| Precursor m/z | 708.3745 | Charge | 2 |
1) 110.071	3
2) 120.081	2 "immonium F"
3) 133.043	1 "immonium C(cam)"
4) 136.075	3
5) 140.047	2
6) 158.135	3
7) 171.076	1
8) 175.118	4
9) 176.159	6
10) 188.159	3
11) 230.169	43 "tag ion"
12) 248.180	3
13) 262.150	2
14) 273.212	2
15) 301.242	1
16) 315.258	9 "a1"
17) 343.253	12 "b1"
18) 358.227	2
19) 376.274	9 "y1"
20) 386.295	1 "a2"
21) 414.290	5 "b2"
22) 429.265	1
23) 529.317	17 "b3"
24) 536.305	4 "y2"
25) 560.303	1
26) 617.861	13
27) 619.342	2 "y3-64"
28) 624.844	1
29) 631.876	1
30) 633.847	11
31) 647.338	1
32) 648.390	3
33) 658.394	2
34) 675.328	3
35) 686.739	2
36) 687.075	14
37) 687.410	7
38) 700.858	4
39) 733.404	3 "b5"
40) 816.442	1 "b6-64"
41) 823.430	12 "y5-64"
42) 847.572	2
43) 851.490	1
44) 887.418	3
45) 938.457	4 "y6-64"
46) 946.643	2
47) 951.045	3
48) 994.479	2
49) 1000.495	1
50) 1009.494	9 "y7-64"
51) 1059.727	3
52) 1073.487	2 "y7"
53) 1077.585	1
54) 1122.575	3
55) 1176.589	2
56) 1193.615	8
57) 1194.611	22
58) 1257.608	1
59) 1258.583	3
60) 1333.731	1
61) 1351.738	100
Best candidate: [+229.1629]-IADFGM[+15.9949]C[+57.0215]K[+229.1629]
Confidence: fair
Runners-up: [+229.1629]-LADFGM[+15.9949]C[+57.0215]K[+229.1629] - speculative
I/L variants: identical fragment masses.
Measured neutral mass: 1414.734 Da

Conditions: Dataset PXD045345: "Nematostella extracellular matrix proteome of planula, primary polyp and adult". Taxonomy: Nematostella vectensis. The sample: material: decellularized mesoglea (extracellular matrix). Proteins were subjected to digestion with trypsin. Instrument: Q Exactive.